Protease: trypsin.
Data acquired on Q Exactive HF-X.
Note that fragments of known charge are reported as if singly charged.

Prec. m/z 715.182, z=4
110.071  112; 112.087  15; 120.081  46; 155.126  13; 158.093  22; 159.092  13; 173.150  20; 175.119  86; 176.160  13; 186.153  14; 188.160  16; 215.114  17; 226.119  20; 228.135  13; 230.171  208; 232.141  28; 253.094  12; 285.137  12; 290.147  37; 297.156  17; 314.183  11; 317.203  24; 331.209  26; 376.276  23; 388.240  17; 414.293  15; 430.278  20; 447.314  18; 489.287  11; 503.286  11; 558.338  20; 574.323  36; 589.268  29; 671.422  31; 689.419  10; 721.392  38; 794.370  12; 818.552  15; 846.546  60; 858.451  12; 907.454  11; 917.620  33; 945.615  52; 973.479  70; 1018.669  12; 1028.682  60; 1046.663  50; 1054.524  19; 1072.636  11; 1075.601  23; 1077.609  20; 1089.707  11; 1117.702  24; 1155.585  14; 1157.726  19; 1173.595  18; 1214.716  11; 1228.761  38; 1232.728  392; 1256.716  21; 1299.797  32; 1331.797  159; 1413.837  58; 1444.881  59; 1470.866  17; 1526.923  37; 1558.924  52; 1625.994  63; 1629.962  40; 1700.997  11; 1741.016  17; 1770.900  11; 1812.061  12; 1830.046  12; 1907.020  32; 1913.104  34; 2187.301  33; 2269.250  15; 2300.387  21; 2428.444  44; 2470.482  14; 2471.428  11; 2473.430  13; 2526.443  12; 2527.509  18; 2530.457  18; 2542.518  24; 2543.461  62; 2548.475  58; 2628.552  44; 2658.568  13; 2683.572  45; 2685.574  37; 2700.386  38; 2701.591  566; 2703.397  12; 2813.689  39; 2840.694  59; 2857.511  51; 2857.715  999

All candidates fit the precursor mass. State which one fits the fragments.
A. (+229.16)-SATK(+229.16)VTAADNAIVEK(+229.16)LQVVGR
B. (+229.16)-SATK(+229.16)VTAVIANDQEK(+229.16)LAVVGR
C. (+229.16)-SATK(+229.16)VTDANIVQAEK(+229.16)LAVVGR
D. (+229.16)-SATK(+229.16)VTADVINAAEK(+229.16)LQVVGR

(+229.16)-SATK(+229.16)VTADVINAAEK(+229.16)LQVVGR, option D.

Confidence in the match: 99%
Peak annotations: 2857.715 precursor, 1232.728 b8, 230.171 cleaved tag, 1331.797 b9, 175.119 y1, 1625.994 y13, 846.546 b4, 1028.682 y7, 1444.881 b10, 1413.837 y11, 1558.924 b11, 945.615 b5, 1046.663 b6, 2428.444 b17, 1629.962 b12, 1228.761 y9, 1526.923 y12, 1913.104 y16, 2187.301 b15, 917.620 a5, 1299.797 y10, 671.422 y6, 232.141 y2, 331.209 y3, 317.203 b1, 1117.702 b7, 158.093 y1-NH3, 2300.387 b16, 430.278 y4, 558.338 y5, 1157.726 y8, 2527.509 b18, 388.240 b2, 1741.016 y14, 215.114 y2-NH3, 112.087 immonium R-NH3, 818.552 a4, 2470.482 y19, 1812.061 y15, 1830.046 b14, 1018.669 a6, 314.183 y3-NH3, 1089.707 a7, 489.287 b3, 1700.997 b13, 1214.716 b17^2+